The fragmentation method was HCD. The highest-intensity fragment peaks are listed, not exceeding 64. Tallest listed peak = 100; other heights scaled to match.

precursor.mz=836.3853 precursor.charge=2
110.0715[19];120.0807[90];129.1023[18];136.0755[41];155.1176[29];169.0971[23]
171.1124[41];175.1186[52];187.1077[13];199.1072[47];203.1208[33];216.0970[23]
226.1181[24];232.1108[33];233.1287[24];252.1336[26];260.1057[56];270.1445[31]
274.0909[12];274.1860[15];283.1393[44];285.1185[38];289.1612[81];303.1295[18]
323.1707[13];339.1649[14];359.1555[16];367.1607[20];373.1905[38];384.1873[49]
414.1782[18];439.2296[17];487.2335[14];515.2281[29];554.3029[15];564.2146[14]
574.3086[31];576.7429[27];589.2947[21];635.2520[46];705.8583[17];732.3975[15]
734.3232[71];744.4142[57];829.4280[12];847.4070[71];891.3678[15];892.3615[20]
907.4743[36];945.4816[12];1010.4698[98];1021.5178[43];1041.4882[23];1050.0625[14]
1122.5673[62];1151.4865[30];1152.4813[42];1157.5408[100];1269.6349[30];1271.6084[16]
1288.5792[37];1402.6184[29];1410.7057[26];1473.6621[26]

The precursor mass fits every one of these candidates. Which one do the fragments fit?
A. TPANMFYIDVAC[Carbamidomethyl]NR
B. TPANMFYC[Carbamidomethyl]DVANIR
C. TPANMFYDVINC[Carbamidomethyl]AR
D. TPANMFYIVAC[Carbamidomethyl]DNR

Candidate D. Matched ions (b and y): 13 for A, 11 for B, 11 for C and 15 for D.

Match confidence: very high, 99%
Interpreted peaks: 1157.5408 is y9+, 1010.4698 is y8+, 120.0807 is imm. F, 289.1612 is y2+, 847.4070 is y7+, 734.3232 is y6+, 175.1186 is y1+, 384.1873 is b4+, 199.1072 is b2+, 635.2520 is y5+, 283.1393 is internal PAN, 171.1124 is a2+, 136.0755 is imm. Y, 1288.5792 is y10+, 270.1445 is b3+, 515.2281 is b5+, 1402.6184 is y11+, 252.1336 is b3-H2O+, 1473.6621 is y12+, 169.0971 is internal PA, 367.1607 is b4-NH3+, 414.1782 is internal PANM, 564.2146 is y4+, 487.2335 is a5+